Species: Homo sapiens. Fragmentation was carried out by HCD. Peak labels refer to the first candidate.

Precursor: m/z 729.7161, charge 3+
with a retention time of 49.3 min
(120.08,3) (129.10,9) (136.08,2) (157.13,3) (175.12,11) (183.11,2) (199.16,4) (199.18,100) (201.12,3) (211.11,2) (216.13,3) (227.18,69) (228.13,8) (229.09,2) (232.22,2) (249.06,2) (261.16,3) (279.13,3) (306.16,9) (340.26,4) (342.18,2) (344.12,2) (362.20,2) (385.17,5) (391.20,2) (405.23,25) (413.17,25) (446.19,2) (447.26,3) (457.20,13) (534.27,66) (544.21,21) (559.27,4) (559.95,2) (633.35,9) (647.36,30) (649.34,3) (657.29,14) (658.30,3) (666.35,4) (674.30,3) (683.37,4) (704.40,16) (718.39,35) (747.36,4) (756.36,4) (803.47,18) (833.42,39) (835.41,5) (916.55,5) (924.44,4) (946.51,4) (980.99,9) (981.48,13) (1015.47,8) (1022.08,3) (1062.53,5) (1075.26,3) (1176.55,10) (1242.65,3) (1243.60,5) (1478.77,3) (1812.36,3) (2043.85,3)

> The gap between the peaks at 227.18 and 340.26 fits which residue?
Subtraction gives 113.08, which matches the residue mass of leucine or isoleucine (L/I) (113.08).

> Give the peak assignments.
m/z 175.12: y(1) +R
m/z 306.16: y(2) +M
m/z 405.23: y(3) +V
m/z 534.27: y(4) +E
m/z 647.36: y(5) +I
m/z 718.39: y(6) +A
m/z 833.42: y(7) +D
m/z 946.51: y(8) +L
m/z 1176.55: y(10) +DD
m/z 924.44: y(16)++
m/z 980.99: y(17)++ +I
m/z 227.18: b(2) +LI
m/z 340.26: b(3) +I
m/z 683.37: b(6) +NND
m/z 666.35: b(6)-NH3
m/z 199.18: a(2)
m/z 183.11: internal IS-H2O
m/z 201.12: internal IS
m/z 216.13: internal SK
m/z 228.13: internal IN
m/z 229.09: internal NN
m/z 342.18: internal INN
m/z 344.12: internal NND
m/z 457.20: internal INND

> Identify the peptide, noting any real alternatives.
LIINNDISKDDLDAIEVMR
Match confidence: 0.99

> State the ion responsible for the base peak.
The peak at m/z 199.18 is assigned to a(2), which represents the first 2 residues (LI), charge 1+, minus CO.

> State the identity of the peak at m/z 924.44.
The identity of the m/z 924.44 peak is y(16)++: the last 16 residues (NNDISKDDLDAIEVMR), charge 2+.

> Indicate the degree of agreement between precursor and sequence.
The m/z calculates to 729.7157, so the error is +0.5 ppm.

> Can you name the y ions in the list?
y1, y2, y3, y4, y5, y6, y7, y8, y10, y16 and y17.